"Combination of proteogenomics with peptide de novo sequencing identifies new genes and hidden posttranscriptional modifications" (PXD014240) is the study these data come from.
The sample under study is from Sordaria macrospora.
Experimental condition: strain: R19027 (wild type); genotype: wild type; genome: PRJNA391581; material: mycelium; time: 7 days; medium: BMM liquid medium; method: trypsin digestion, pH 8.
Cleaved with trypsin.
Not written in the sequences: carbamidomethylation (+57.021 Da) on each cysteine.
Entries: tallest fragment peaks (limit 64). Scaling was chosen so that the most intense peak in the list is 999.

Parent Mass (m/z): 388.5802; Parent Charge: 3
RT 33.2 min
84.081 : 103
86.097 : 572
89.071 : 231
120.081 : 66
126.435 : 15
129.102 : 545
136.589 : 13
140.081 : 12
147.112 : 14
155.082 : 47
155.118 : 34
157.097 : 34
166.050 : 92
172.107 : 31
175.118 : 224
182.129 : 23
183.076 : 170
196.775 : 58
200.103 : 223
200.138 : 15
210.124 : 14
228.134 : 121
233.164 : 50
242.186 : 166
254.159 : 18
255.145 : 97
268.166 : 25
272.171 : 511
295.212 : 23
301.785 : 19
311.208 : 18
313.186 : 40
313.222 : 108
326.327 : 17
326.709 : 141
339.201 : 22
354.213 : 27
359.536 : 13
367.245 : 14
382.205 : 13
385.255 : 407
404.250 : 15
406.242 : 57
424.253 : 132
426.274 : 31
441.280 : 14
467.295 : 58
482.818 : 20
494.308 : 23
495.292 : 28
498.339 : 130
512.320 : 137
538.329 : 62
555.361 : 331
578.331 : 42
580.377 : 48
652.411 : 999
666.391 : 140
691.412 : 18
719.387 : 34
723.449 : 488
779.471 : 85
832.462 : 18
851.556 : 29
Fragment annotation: y1 175.12; y2 272.17; y2++ 136.59; y3 385.26; y4 498.34; y5 555.36; y6 652.41; y6++ 326.71; y7 723.45; y8++ 426.27; y9++ 482.82; b2 200.10; b3 313.19; b4 441.28; b5 512.32; b7 666.39; b8 779.47; y2-H2O 254.16; y2-NH3 255.15; y3-H2O 367.25; y5-NH3 538.33; b2-NH3 183.08; b4-NH3 424.25; b5-H2O 494.31; b5-NH3 495.29; a2 172.11; int PG 155.08; int KA 200.14; int LK 242.19; int PGI 268.17; int LKA 313.22; int APGI 339.20; int KAPG 354.21; immonium K-NH3 84.08; immonium L/I 86.10
Leading candidate: AQLKAPGILPR
Confidence in the match: confident
PTMs: none | Molecular formula: C53H94N16O13 | Calculated monoisotopic mass: 1162.7186 Da | Explained intensity: 76% | Cleavages seen: 9 of 10 | Organism: Sordaria macrospora